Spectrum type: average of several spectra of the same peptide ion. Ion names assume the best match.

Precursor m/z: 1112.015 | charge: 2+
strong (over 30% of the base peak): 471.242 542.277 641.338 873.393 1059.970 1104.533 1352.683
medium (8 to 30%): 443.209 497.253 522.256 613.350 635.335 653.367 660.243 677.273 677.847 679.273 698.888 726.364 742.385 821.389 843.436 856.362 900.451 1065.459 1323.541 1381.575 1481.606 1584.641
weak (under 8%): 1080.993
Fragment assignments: 471.242: b4, 522.256: y4, 542.277: b5, 613.350: a6, 635.335: y5, 641.338: b6, 742.385: b7, 821.389: y7, 843.436: b8, 900.451: b9, 1065.459: y9, 1323.541: y11, 1481.606: y13
Assignment: LEEVAVTTGEEDEDALLDM(ox)K - almost certain
PTMs: oxidation on M19
Chemical formula: C92H151N21O40S
Calculated mass: 2222.0148 Da
Bond coverage: 10 of 19

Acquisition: Organism of origin: Zea mays. Fragmentation mode: CID.